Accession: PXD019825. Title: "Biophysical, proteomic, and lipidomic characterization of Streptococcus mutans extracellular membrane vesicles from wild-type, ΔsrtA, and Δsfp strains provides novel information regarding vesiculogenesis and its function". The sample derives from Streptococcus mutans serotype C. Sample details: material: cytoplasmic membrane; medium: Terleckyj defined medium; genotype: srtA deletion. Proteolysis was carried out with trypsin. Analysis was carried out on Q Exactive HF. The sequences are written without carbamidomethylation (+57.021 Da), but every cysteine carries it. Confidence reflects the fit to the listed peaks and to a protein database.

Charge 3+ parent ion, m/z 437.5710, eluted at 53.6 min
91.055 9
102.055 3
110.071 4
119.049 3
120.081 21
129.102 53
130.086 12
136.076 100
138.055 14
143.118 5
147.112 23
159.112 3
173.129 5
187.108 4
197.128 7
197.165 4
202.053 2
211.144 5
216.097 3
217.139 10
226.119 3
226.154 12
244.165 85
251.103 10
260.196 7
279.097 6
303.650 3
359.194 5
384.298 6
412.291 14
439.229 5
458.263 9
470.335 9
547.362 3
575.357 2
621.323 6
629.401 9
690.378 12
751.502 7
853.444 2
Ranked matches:
1) KLGLYDYVDPK (0.99)
Mods: none | Elemental formula: C62H95N13O18 | Calculated mass: 1309.6918 Da | Precursor error: -0.5 ppm | Matched intensity: 71% | Organism: Streptococcus mutans | Observed mass: 1309.691 Da | Order not fixed by the main ion series: K1-L4
Annotation:
- 129.102: y_1-H2O
- 130.086: y_1-NH3
- 136.076: Imm-Y
- 147.112: y_1
- 226.154: y_2-H2O
- 244.165: y_2
- 251.103: internal YD-CO
- 279.097: internal YD
- 359.194: y_3
- 384.298: a_4
- 412.291: b_4
- 458.263: y_4
- 547.362: a_5
- 575.357: b_5
- 621.323: y_5
- 690.378: b_6
- 853.444: b_7